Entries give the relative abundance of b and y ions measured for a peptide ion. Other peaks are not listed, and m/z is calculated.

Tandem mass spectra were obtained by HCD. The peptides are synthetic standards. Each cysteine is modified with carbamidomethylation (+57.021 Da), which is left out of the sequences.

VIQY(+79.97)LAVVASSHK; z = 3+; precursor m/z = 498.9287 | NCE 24
Mz 147.113 Int 0.04 = y1+; Mz 213.160 Int 0.24 = b2+; Mz 265.140 Int 0.04 = y5++;
Mz 284.172 Int 0.01 = y2+; Mz 314.674 Int 0.29 = y6++; Mz 341.218 Int 0.02 = b3+;
Mz 364.208 Int 0.10 = y7++; Mz 371.204 Int 0.04 = y3+; Mz 399.727 Int 0.01 = y8++;
Mz 458.236 Int 0.21 = y4+; Mz 529.273 Int 0.53 = y5+; Mz 577.784 Int 0.16 = y10++;
Mz 584.248 Int 0.10 = b4+; Mz 628.341 Int 0.55 = y6+; Mz 641.813 Int 1.00 = y11++;
Mz 697.332 Int 0.16 = b5+; Mz 698.355 Int 0.35 = y12++; Mz 727.410 Int 0.12 = y7+;
Mz 768.369 Int 0.51 = b6+; Mz 798.447 Int 0.05 = y8+; Mz 867.438 Int 0.27 = b7+;
Mz 911.531 Int 0.02 = y9+; Mz 966.506 Int 0.01 = b8+; Mz 1154.561 Int 0.01 = y10+

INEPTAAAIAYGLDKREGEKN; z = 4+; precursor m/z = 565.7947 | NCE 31
Mz 133.061 Int 0.09 = y1+; Mz 228.134 Int 0.78 = b2+; Mz 261.156 Int 0.08 = y2+;
Mz 287.491 Int 0.02 = y7+++; Mz 357.177 Int 0.31 = b3+; Mz 382.535 Int 0.02 = y10+++;
Mz 430.733 Int 0.25 = y7++; Mz 436.890 Int 0.11 = y11+++; Mz 447.220 Int 0.03 = y4+;
Mz 460.569 Int 0.13 = y12+++; Mz 488.246 Int 0.03 = y8++; Mz 498.263 Int 0.10 = y13+++;
Mz 521.942 Int 0.05 = y14+++; Mz 544.788 Int 0.05 = y9++; Mz 545.621 Int 0.06 = y15+++;
Mz 555.277 Int 0.02 = b5+; Mz 569.300 Int 0.04 = y16+++; Mz 573.299 Int 0.42 = y10++;
Mz 576.262 Int 0.01 = y5+; Mz 602.983 Int 0.05 = y17+++; Mz 624.327 Int 0.14 = b18+++;
Mz 626.314 Int 0.10 = b6+; Mz 635.334 Int 1.00 = y18+++; Mz 654.831 Int 0.63 = y11++;
Mz 690.349 Int 0.88 = y12++; Mz 697.352 Int 0.13 = b7+; Mz 732.363 Int 0.03 = y6+;
Mz 746.891 Int 0.34 = y13++; Mz 768.389 Int 0.22 = b8+; Mz 782.410 Int 0.38 = y14++;
Mz 817.928 Int 0.31 = y15++; Mz 853.447 Int 0.27 = y16++; Mz 860.458 Int 0.06 = y7+;
Mz 881.473 Int 0.02 = b9+; Mz 903.971 Int 0.20 = y17++; Mz 952.510 Int 0.29 = b10+;
Mz 975.485 Int 0.02 = y8+; Mz 1145.591 Int 0.03 = y10+; Mz 1308.654 Int 0.02 = y11+

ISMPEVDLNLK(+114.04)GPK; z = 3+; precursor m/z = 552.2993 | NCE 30
Mz 147.113 Int 0.02 = y1+; Mz 201.123 Int 0.16 = b2+; Mz 244.166 Int 0.04 = y2+;
Mz 301.187 Int 0.14 = y3+; Mz 442.272 Int 0.02 = y7++; Mz 543.325 Int 0.12 = y4+;
Mz 549.319 Int 0.02 = y9++; Mz 558.259 Int 0.02 = b5+; Mz 613.841 Int 0.02 = y10++;
Mz 656.409 Int 0.09 = y5+; Mz 662.367 Int 1.00 = y11++; Mz 727.887 Int 0.15 = y12++;
Mz 770.452 Int 0.16 = y6+; Mz 883.536 Int 0.08 = y7+; Mz 998.563 Int 0.17 = y8+;
Mz 1097.631 Int 0.12 = y9+; Mz 1226.674 Int 0.05 = y10+; Mz 1323.727 Int 0.04 = y11+